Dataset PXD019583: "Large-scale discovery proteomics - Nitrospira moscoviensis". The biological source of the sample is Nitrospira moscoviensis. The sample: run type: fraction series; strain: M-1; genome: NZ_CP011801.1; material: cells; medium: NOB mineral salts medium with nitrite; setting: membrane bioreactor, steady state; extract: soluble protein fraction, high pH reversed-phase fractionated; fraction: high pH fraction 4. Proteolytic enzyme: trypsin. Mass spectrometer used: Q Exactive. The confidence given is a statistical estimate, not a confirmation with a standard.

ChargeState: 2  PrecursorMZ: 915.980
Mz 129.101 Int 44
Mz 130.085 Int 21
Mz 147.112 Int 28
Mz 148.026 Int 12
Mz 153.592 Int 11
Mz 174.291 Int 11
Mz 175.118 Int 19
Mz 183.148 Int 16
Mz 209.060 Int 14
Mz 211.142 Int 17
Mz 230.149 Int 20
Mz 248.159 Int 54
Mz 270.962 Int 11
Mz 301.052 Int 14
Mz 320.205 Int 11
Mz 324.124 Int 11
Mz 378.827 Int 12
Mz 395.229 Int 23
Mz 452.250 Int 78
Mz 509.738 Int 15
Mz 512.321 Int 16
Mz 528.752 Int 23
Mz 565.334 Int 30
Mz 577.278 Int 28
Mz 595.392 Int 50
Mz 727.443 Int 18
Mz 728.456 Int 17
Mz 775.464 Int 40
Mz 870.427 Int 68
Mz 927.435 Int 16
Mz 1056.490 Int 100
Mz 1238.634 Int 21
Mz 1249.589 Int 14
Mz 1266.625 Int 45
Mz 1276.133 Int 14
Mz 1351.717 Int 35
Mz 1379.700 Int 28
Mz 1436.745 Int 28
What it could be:
#1 RLLEEGGDGEPLIGFTK (prob. 0.99)
Mods: none; Chemical formula: C81H131N21O27; Theoretical neutral mass: 1829.9523 Da; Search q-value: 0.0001; Source protein: Beta sliding clamp (dnaN, A0A0K2G663); Organism: Nitrospira moscoviensis; Residues the ladder does not order: R1-E4, E5-D8
Marked peaks:
129.10,y1-H2O
130.09,y1-NH3
147.11,y1
183.15,internal PL-CO
211.14,internal PL
230.15,y2-H2O
248.16,y2
395.23,y3
452.25,y4
512.32,b4
528.75,b10 2+
565.33,y5
577.28,b11 2+
775.46,y7
870.43,b8
927.44,b9
1056.49,b10
1238.63,a12
1249.59,b12-NH3
1266.63,b12
1351.72,a13
1379.70,b13
1436.75,b14